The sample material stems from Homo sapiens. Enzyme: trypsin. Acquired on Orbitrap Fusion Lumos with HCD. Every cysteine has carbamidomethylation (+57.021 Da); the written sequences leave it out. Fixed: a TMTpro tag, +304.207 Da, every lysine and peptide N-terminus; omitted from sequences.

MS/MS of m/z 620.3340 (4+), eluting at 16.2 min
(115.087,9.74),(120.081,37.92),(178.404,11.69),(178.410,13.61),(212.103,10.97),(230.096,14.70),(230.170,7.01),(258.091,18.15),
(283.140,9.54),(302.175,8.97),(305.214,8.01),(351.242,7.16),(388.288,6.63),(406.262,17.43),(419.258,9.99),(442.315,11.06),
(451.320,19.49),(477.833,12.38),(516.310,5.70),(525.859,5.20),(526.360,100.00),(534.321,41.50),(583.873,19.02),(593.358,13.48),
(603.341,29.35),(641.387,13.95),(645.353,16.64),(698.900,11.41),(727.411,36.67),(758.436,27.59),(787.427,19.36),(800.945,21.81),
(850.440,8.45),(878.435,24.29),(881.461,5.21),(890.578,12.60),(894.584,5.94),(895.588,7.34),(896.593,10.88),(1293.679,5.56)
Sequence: TQSPCFGDDDPAKK
Reliability: 99%
Not ruled out: none close
Modifications: only the fixed ones | Molecular formula: C89[13C]21H175N21[15N]6O34S | Calculated mass: 2477.3042 Da | Matched intensity: 70% | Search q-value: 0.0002 | Protein: Secernin-1 (SCRN1, Q12765) | Protein positions: 320-333 | Species: Homo sapiens | Neutral mass: 2477.307 Da
Ions assigned: y1 +K = 451.32, y2^2+ +K = 442.32, y3^2+ +A = 477.83, y4^2+ +P = 526.36, y4^3+ = 351.24, y5^2+ +D = 583.87, y6^2+ +D = 641.39, y7^2+ +D = 698.90, y8^2+ +G = 727.41, y9^2+ +F = 800.95, b1 +T = 406.26, b2 +Q = 534.32, b5 +SPC = 878.44, b2-H2O = 516.31, b3-H2O = 603.34, a3 = 593.36, a5 = 850.44, int PC-CO = 230.10, int PC = 258.09, imm. F = 120.08, cleaved tag = 305.21